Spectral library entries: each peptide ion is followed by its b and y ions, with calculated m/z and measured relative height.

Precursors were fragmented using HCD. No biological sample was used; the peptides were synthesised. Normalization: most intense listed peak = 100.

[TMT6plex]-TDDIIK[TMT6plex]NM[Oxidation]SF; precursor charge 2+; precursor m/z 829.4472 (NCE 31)
mz=253.1183, ab=1, assignment=y2 | mz=331.2179, ab=14, assignment=b1 | mz=446.2448, ab=45, assignment=b2 | mz=561.2718, ab=100, assignment=b3 | mz=572.8525, ab=34, assignment=b6++
mz=629.8740, ab=40, assignment=b7++ | mz=664.3419, ab=1, assignment=y9++ | mz=674.3558, ab=27, assignment=b4 | mz=703.3917, ab=13, assignment=b8++ | mz=746.9077, ab=11, assignment=b9++
mz=787.4399, ab=27, assignment=b5 | mz=871.4545, ab=8, assignment=y5 | mz=984.5386, ab=4, assignment=y6 | mz=1097.6227, ab=11, assignment=y7 | mz=1144.6978, ab=2, assignment=b6
mz=1212.6495, ab=6, assignment=y8 | mz=1258.7407, ab=2, assignment=b7 | mz=1327.6765, ab=3, assignment=y9

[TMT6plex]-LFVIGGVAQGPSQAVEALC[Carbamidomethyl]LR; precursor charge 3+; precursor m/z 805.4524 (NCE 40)
mz=175.1190, ab=38, assignment=y1 | mz=288.2030, ab=4, assignment=y2 | mz=343.2543, ab=64, assignment=b1 | mz=448.2337, ab=10, assignment=y3 | mz=490.3227, ab=53, assignment=b2
mz=561.3177, ab=10, assignment=y4 | mz=589.3911, ab=76, assignment=b3 | mz=632.3549, ab=29, assignment=y5 | mz=702.4752, ab=25, assignment=b4 | mz=759.4966, ab=26, assignment=b5
mz=761.3975, ab=32, assignment=y6 | mz=816.5181, ab=100, assignment=b6 | mz=860.4658, ab=38, assignment=y7 | mz=915.5865, ab=36, assignment=b7 | mz=931.5030, ab=33, assignment=y8
mz=986.6236, ab=24, assignment=b8 | mz=1059.5615, ab=14, assignment=y9 | mz=1114.6823, ab=8, assignment=b9 | mz=1146.5936, ab=14, assignment=y10 | mz=1171.7036, ab=7, assignment=b10
mz=1243.6464, ab=23, assignment=y11 | mz=1300.6678, ab=24, assignment=y12

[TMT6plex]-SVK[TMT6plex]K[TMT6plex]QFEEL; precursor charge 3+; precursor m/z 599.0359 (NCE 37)
mz=132.1019, ab=31, assignment=y1 | mz=261.1445, ab=8, assignment=y2 | mz=317.2022, ab=65, assignment=b1 | mz=387.2679, ab=31, assignment=b3++ | mz=416.2707, ab=31, assignment=b2
mz=565.8969, ab=27, assignment=b4++ | mz=629.9261, ab=35, assignment=b5++ | mz=690.4186, ab=100, assignment=y7++ | mz=703.4603, ab=15, assignment=b6++ | mz=739.9528, ab=65, assignment=y8++
mz=767.9816, ab=31, assignment=b7++ | mz=773.5286, ab=12, assignment=b3 | mz=832.5029, ab=19, assignment=b8++ | mz=1022.5720, ab=27, assignment=y6

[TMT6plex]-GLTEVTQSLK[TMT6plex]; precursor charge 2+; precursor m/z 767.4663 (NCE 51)
mz=287.1917, ab=100, assignment=b1 | mz=376.2757, ab=30, assignment=y1 | mz=400.2757, ab=59, assignment=b2 | mz=489.3598, ab=9, assignment=y2 | mz=501.3234, ab=48, assignment=b3
mz=576.3918, ab=9, assignment=y3 | mz=630.3660, ab=76, assignment=b4 | mz=704.4504, ab=2, assignment=y4 | mz=729.4344, ab=13, assignment=b5 | mz=805.4981, ab=2, assignment=y5
mz=830.4821, ab=3, assignment=b6 | mz=958.5406, ab=2, assignment=b7

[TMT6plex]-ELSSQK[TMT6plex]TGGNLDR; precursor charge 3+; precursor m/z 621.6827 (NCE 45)
mz=175.1190, ab=100, assignment=y1 | mz=290.1459, ab=4, assignment=y2 | mz=359.2128, ab=43, assignment=b1 | mz=403.2299, ab=4, assignment=y3 | mz=472.2969, ab=17, assignment=b2
mz=517.2729, ab=2, assignment=y4 | mz=559.3289, ab=16, assignment=b3 | mz=566.3423, ab=4, assignment=b6++ | mz=574.2944, ab=4, assignment=y5 | mz=616.8661, ab=2, assignment=b7++
mz=631.3158, ab=10, assignment=y6 | mz=645.3769, ab=5, assignment=b8++ | mz=646.3609, ab=9, assignment=b4 | mz=652.8596, ab=2, assignment=y10++ | mz=673.8876, ab=5, assignment=b9++
mz=696.3757, ab=4, assignment=y11++ | mz=730.9091, ab=9, assignment=b10++ | mz=732.3635, ab=10, assignment=y7 | mz=752.9177, ab=4, assignment=y12++ | mz=774.4195, ab=12, assignment=b5
mz=844.9646, ab=3, assignment=b12++ | mz=1089.6213, ab=2, assignment=y8

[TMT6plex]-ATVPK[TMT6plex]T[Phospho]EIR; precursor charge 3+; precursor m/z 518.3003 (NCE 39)
mz=175.1190, ab=47, assignment=y1 | mz=288.2030, ab=100, assignment=y2 | mz=301.2073, ab=10, assignment=b1 | mz=402.2550, ab=25, assignment=b2 | mz=417.2456, ab=4, assignment=y3
mz=478.3207, ab=18, assignment=b5++ | mz=501.3234, ab=27, assignment=b3 | mz=633.3490, ab=2, assignment=b7++

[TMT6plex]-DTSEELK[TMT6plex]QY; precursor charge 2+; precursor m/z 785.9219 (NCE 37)
mz=182.0812, ab=7, assignment=y1 | mz=345.1971, ab=64, assignment=b1 | mz=446.2448, ab=100, assignment=b2 | mz=533.2769, ab=11, assignment=b3 | mz=631.3557, ab=30, assignment=b7++
mz=662.3195, ab=27, assignment=b4 | mz=667.3976, ab=21, assignment=y3 | mz=695.3849, ab=28, assignment=b8++ | mz=780.4817, ab=17, assignment=y4 | mz=791.3621, ab=63, assignment=b5
mz=904.4461, ab=31, assignment=b6 | mz=909.5243, ab=12, assignment=y5 | mz=1038.5669, ab=7, assignment=y6 | mz=1125.5989, ab=74, assignment=y7 | mz=1226.6466, ab=39, assignment=y8

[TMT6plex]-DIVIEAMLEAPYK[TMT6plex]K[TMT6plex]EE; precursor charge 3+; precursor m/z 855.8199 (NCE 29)
mz=148.0604, ab=3, assignment=y1 | mz=345.1971, ab=45, assignment=b1 | mz=458.2812, ab=38, assignment=b2 | mz=496.3130, ab=6, assignment=y4++ | mz=557.3496, ab=46, assignment=b3
mz=626.3711, ab=92, assignment=y6++ | mz=634.3609, ab=10, assignment=y3 | mz=661.8896, ab=100, assignment=y7++ | mz=670.4337, ab=25, assignment=b4 | mz=726.4109, ab=19, assignment=y8++
mz=782.9530, ab=18, assignment=y9++ | mz=799.4763, ab=38, assignment=b5 | mz=848.4732, ab=12, assignment=y10++ | mz=870.5134, ab=58, assignment=b6 | mz=883.9918, ab=26, assignment=y11++
mz=948.5131, ab=16, assignment=y12++ | mz=966.5494, ab=7, assignment=b13++ | mz=991.6188, ab=6, assignment=y4 | mz=1001.5539, ab=36, assignment=b7 | mz=1005.0551, ab=20, assignment=y13++
mz=1054.5894, ab=14, assignment=y14++ | mz=1111.1313, ab=12, assignment=y15++ | mz=1114.6379, ab=11, assignment=b8 | mz=1154.6821, ab=6, assignment=y5 | mz=1243.6805, ab=20, assignment=b9
mz=1251.7349, ab=43, assignment=y6 | mz=1314.7177, ab=11, assignment=b10 | mz=1322.7720, ab=14, assignment=y7 | mz=1451.8146, ab=9, assignment=y8 | mz=1564.8987, ab=4, assignment=y9

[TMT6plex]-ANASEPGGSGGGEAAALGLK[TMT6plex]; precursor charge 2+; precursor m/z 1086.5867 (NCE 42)
mz=301.2073, ab=77, assignment=b1 | mz=376.2757, ab=91, assignment=y1 | mz=415.2502, ab=100, assignment=b2 | mz=486.2874, ab=64, assignment=b3 | mz=489.3598, ab=22, assignment=y2
mz=546.3813, ab=57, assignment=y3 | mz=573.3194, ab=66, assignment=b4 | mz=659.4653, ab=26, assignment=y4 | mz=702.3620, ab=62, assignment=b5 | mz=730.5024, ab=18, assignment=y5
mz=799.4147, ab=4, assignment=b6 | mz=801.5396, ab=10, assignment=y6 | mz=856.4362, ab=6, assignment=b7 | mz=872.5767, ab=8, assignment=y7 | mz=913.4577, ab=5, assignment=b8
mz=1000.4897, ab=3, assignment=b9 | mz=1057.5111, ab=1, assignment=b10 | mz=1058.6407, ab=1, assignment=y9 | mz=1114.5326, ab=2, assignment=b11 | mz=1171.5541, ab=2, assignment=b12
mz=1172.6836, ab=2, assignment=y11 | mz=1259.7157, ab=1, assignment=y12 | mz=1300.5967, ab=3, assignment=b13 | mz=1316.7372, ab=1, assignment=y13 | mz=1371.6338, ab=2, assignment=b14
mz=1442.6709, ab=1, assignment=b15 | mz=1470.8114, ab=3, assignment=y15

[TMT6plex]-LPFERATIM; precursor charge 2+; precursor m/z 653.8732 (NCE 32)
mz=150.0583, ab=2, assignment=y1 | mz=263.1424, ab=3, assignment=y2 | mz=343.2543, ab=54, assignment=b1 | mz=436.7632, ab=7, assignment=b5++ | mz=472.2818, ab=2, assignment=b6++
mz=482.7497, ab=2, assignment=y8++ | mz=522.8056, ab=9, assignment=b7++ | mz=579.3477, ab=17, assignment=b8++ | mz=587.3754, ab=4, assignment=b3 | mz=591.3283, ab=7, assignment=y5
mz=716.4180, ab=8, assignment=b4 | mz=720.3709, ab=1, assignment=y6 | mz=867.4393, ab=2, assignment=y7 | mz=964.4921, ab=100, assignment=y8 | mz=1044.6040, ab=2, assignment=b7

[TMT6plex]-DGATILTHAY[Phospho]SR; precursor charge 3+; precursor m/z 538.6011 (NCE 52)
mz=175.1190, ab=45, assignment=y1 | mz=262.1510, ab=11, assignment=y2 | mz=345.1971, ab=28, assignment=b1 | mz=357.1420, ab=6, assignment=y5++ | mz=402.2186, ab=45, assignment=b2
mz=473.2557, ab=98, assignment=b3 | mz=505.1806, ab=14, assignment=y3 | mz=555.3113, ab=2, assignment=b9++ | mz=574.3034, ab=100, assignment=b4 | mz=576.2178, ab=51, assignment=y4
mz=687.3875, ab=16, assignment=b5 | mz=713.2767, ab=8, assignment=y5 | mz=800.4716, ab=2, assignment=b6 | mz=814.3243, ab=7, assignment=y6

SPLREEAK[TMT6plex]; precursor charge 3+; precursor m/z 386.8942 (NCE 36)
mz=185.0921, ab=5, assignment=b2 | mz=376.2757, ab=29, assignment=y1 | mz=431.2532, ab=21, assignment=y5++ | mz=447.3128, ab=20, assignment=y2 | mz=454.2773, ab=1, assignment=b4
mz=487.7953, ab=100, assignment=y6++ | mz=536.3217, ab=25, assignment=y7++ | mz=576.3555, ab=7, assignment=y3 | mz=705.3980, ab=13, assignment=y4 | mz=712.3624, ab=1, assignment=b6